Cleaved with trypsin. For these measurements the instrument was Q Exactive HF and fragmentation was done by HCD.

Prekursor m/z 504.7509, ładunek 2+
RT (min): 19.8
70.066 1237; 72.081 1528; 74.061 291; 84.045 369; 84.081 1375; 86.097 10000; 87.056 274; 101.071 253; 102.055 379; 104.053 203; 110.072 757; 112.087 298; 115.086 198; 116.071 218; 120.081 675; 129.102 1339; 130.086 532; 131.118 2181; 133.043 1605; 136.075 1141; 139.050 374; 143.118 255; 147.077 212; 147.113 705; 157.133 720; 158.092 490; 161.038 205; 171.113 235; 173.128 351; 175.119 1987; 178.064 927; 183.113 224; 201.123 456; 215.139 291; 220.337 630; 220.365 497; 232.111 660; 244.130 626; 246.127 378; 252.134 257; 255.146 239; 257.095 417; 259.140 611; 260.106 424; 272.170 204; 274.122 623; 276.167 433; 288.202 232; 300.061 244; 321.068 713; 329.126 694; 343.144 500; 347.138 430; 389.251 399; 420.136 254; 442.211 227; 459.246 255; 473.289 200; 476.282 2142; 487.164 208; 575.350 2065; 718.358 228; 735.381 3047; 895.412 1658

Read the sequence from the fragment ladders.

Precursor at m/z 504.7509 and 2+, hence neutral mass 1007.487 Da.

y series read C-terminus first; origin at water plus a proton (19.018):
y1 175.119: +156.101 = R
y2 276.167: +101.048 = T
y3 389.251: +113.084 = L/I
y4 476.282: +87.031 = S
y5 575.350: +99.068 = V
y6 735.381: +160.031 = C(+57.02)
y7 895.412: +160.031 = C(+57.02)
What is left from the last y ion to MH+: 113.08 = L/I

This spectrum was matched to IC(+57.02)C(+57.02)VSLTR, which has a computed mass of 1007.489 Da. These steps cannot tell L from I.

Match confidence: confident, 99%
Identified fragments: 175.119: y1 +R | 276.167: y2 +T | 389.251: y3 +L | 476.282: y4 +S | 575.350: y5 +V | 735.381: y6 +C(+57.02) | 895.412: y7 +C(+57.02) | 274.122: b2 +IC(+57.02) | 158.092: y1-NH3 | 259.140: y2-NH3 | 718.358: y6-NH3 | 246.127: a2 | 173.128: internal SL-CO | 183.113: internal SL-H2O | 201.123: internal SL | 215.139: internal LT | 232.111: internal C(+57.02)V-CO | 260.106: internal C(+57.02)V | 321.068: internal C(+57.02)C(+57.02) | 329.126: internal C(+57.02)VS-H2O | 347.138: internal C(+57.02)VS | 420.136: internal C(+57.02)C(+57.02)V | 72.081: imm(V) | 74.061: imm(T) | 86.097: imm(L/I) | 112.087: imm(R-NH3) | 133.043: imm(C(cam))